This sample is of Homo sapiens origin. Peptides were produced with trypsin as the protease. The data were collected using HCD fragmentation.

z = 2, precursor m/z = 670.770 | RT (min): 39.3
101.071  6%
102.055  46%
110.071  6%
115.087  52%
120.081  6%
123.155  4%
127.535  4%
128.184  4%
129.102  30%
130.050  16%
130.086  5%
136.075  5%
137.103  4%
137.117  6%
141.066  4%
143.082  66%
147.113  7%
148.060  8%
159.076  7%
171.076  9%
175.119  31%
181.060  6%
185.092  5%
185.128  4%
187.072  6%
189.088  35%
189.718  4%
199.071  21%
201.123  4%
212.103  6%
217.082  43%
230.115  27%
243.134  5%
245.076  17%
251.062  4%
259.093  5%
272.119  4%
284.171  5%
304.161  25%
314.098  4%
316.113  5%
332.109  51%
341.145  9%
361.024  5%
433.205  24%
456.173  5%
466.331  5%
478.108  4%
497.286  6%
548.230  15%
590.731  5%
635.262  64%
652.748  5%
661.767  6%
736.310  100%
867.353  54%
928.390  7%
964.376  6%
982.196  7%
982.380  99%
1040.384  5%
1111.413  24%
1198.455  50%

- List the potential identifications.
  AASEDMTSDEER
Match confidence: very strong
Close rivals: none close

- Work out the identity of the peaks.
  175.119 = y1 | 304.161 = y2 | 433.205 = y3 | 548.230 = y4 | 635.262 = y5 | 736.310 = y6 | 867.353 = y7 | 982.380 = y8 | 1111.413 = y9 | 1198.455 = y10 | 143.082 = b2 | 230.115 = b3 | 964.376 = y8-H2O | 590.731 = y10-H2O^2 | 212.103 = b3-H2O | 341.145 = b4-H2O | 456.173 = b5-H2O | 115.087 = a2 | 661.767 = precursor-H2O^2 | 141.066 = int(AS-H2O) | 159.076 = int(AS) | 171.076 = int(TS-H2O) | 189.088 = int(TS) | 199.071 = int(SE-H2O) | 217.082 = int(SE) | 245.076 = int(ED) | 259.093 = int(EE) | 314.098 = int(SED-H2O) | 332.109 = int(SED) | 102.055 = E immonium

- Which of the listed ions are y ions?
  y1, y2, y3, y4, y5, y6, y7, y8, y9 and y10.

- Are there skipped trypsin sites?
  No missed sites.